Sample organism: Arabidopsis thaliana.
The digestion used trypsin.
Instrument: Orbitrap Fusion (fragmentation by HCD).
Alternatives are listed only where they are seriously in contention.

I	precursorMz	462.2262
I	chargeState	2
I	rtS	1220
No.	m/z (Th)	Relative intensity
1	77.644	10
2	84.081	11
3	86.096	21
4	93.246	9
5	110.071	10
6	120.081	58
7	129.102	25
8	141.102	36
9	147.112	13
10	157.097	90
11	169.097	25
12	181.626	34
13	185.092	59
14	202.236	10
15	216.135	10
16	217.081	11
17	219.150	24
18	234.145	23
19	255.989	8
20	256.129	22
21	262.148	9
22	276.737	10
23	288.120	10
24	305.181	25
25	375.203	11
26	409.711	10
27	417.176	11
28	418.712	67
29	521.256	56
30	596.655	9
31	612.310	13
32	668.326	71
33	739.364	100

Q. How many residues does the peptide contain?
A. 9 residues.

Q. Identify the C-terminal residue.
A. Residue: lysine (K).

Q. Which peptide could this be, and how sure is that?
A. {"SPAFSEASK": 0.99}

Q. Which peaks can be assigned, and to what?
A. y1 (147.112), y2 (234.145), y3 (305.181), y5 (521.256), y6 (668.326), y7 (739.364), y8^2+ (418.712), b2 (185.092), b3 (256.129), y1-H2O (129.102), y2-H2O (216.135), y8-H2O^2+ (409.711), a2 (157.097), PA-CO internal (141.102), PA internal (169.097), SE internal (217.081), SEA internal (288.120), imm. K-NH3 (84.081), imm. F (120.081)

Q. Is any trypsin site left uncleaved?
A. None were missed.